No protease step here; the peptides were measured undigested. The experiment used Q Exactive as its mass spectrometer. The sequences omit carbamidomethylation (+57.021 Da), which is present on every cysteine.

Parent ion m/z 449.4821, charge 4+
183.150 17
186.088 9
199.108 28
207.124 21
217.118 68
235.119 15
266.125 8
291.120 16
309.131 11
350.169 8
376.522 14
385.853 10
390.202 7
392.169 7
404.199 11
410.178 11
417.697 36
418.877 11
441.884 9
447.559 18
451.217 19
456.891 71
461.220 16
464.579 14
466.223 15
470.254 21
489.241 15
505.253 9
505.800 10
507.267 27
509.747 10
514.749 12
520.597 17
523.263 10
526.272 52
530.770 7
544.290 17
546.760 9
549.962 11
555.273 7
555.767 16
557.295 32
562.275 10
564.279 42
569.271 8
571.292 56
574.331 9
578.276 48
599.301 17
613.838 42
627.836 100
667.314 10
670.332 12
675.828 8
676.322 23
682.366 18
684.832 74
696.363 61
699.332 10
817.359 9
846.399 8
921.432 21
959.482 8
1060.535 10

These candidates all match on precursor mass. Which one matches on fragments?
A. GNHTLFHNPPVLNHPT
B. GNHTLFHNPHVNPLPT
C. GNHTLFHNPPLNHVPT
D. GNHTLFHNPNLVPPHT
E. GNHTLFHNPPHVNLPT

B, peptide GNHTLFHNPHVNPLPT.

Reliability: almost certain
Matched peaks: 684.832 is b12^2 | 456.891 is b12^3 | 217.118 is y2 | 578.276 is b10^2 | 199.108 is y2-H2O | 676.322 is b12-NH3^2 | 921.432 is b8 | 461.220 is b8^2 | 291.120 is b3-H2O | 489.241 is b13^3 | 670.332 is b6 | 309.131 is b3 | 404.199 is b7^2 | 418.877 is b11^3 | 410.178 is b4 | 385.853 is b10^3 | 523.263 is b5 | 509.747 is b9^2 | 505.253 is b5-H2O | 675.828 is b12-H2O^2 | 569.271 is b10-H2O^2 | 392.169 is b4-H2O